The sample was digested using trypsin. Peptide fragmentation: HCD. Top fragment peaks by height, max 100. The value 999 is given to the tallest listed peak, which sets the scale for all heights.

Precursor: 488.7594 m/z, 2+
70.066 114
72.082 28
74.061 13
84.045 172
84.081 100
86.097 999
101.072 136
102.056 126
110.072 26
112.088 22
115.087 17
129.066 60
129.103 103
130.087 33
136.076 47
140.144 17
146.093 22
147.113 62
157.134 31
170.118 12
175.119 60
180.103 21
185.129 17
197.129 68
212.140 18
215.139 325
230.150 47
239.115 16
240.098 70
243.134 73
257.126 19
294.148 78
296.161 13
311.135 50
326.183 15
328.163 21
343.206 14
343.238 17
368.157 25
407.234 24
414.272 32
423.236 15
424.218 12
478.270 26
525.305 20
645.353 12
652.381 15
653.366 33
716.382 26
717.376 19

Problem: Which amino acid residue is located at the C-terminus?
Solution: Lysine, K.

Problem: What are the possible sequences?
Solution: LEQQALM(ox)K (confidence 99%)

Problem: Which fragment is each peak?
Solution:
147.113  y1
294.148  y2
407.234  y3
478.270  y4
243.134  b2
129.103  y1-H2O
130.087  y1-NH3
230.150  y2-CH4SO
343.238  y3-CH4SO
414.272  y4-CH4SO
215.139  a2
157.134  int. AL-CO
185.129  int. AL
257.126  int. QQ
328.163  int. QQA
84.045  immonium E-H2O
84.081  immonium K-NH3
86.097  immonium L/I
101.072  immonium Q
102.056  immonium E

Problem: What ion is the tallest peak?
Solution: What appears at m/z 86.097 is immonium L/I, namely the immonium ion of leucine or isoleucine.

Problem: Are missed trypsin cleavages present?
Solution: Count: 0.

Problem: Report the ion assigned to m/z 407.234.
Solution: Ion y3 is the peak at m/z 407.234: the last 3 residues (LMK), charge 1+.